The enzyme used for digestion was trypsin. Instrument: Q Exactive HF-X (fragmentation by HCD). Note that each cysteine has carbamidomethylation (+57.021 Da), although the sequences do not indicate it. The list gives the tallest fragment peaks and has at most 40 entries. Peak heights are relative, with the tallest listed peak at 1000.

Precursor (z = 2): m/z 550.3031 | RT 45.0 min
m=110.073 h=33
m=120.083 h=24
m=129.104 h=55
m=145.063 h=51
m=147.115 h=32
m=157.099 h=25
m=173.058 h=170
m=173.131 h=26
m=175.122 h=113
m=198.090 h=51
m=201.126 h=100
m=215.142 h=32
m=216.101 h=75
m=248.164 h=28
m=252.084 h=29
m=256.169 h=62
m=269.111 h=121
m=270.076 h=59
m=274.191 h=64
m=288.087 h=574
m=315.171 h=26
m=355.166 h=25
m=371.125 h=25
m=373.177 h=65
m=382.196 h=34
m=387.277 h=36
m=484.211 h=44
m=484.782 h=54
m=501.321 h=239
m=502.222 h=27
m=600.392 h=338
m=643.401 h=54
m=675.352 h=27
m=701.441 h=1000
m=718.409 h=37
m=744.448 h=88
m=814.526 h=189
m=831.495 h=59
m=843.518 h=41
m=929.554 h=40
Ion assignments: 147.115 = y1 +K; 248.164 = y2 +T; 718.409 = y6; 831.495 = y7 +I; 484.782 = y8^2 +H; 269.111 = b2 +MH; 382.196 = b3 +I; 129.104 = y1-18; 110.073 = imm. H
What it could be:
- MHILDEITK (90%)
Formula: C48H82N12O15S
Theoretical neutral mass: 1098.5743 Da
Precursor mass error: +15.7 ppm
From protein: Large ribosomal subunit protein bL19 (rplS, A0A1D2L9U0)
Location: 1-9
Precursor neutral mass: 1098.592 Da
Order not shown by the fragments: L4-I7
Probable second peptide in the scan: GVVVTGGGALLR/2 at m/z 549.84, with 157.099 = b2; 175.122 = y1; 256.169 = b3; 643.401 = y7; 744.448 = y8; 843.518 = y9